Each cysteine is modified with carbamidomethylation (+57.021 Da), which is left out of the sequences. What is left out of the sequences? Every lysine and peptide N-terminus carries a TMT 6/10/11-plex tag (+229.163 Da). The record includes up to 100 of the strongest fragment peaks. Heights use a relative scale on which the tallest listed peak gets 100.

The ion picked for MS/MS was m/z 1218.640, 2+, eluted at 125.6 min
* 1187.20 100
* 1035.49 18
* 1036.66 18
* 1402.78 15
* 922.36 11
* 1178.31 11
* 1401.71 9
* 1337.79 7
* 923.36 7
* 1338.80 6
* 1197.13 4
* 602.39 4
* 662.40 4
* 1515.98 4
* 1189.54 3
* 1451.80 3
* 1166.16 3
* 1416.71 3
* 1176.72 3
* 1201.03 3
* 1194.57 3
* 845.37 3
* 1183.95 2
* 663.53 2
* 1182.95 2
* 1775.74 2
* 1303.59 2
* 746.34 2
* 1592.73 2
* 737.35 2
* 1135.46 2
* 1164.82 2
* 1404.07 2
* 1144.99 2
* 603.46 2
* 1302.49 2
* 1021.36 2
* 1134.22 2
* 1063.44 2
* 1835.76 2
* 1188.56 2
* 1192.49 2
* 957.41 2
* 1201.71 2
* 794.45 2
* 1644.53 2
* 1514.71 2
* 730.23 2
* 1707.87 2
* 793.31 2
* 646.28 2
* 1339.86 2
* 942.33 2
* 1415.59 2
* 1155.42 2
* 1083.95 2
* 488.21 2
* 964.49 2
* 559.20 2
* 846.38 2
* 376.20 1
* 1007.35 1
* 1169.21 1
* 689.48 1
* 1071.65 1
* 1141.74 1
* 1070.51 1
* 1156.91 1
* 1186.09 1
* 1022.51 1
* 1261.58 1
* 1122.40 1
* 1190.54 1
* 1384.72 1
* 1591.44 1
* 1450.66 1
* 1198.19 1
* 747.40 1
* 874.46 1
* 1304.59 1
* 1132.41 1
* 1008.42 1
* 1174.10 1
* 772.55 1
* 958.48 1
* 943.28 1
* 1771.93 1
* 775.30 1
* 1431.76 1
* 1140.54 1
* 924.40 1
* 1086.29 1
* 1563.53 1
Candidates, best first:
#1 EEASFELPGLLM[Oxidation]QGSPEK (prob. 0.99)
Modified residues: oxidation on M12; Monoisotopic mass: 2435.2660 Da; Share of listed intensity explained: 18%; Bonds covered: 7 of 17; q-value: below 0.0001; Organism: Mus musculus; Order taken from the database: E1-E6, P8-G9, M12-Q13, G14-S15, P16-K18
Ions assigned: 602.39 y3 | 603.46 y3 M+1 | 746.34 y5 | 747.40 y5 M+1 | 922.36 b6 | 923.36 b6 M+1 | 1021.36 y7 | 1022.51 y7 M+1 | 1035.49 b7 | 1189.54 b9 | 1190.54 b9 M+1 | 1302.49 b10 | 1401.71 y11

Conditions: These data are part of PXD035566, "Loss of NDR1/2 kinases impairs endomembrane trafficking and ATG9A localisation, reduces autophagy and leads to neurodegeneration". The origin of the sample is Mus musculus. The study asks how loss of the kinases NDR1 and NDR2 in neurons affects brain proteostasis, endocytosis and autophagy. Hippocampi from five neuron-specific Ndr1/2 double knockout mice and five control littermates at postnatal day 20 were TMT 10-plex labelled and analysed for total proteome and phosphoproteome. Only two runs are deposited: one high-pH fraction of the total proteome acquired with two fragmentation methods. Sample conditions: strain: C57BL/6J background; material: hippocampus; time: postnatal day 20; extract: total proteome (phospho-enrichment flow-through), high-pH reversed-phase fraction; tmt mix: 5 control and 5 Ndr1/2 double knockout hippocampi; fraction: high-pH fraction 4. Protease for the digest: trypsin. Measured on Orbitrap Eclipse (CID). Low-resolution MS/MS; allow 0.5 m/z on fragment masses.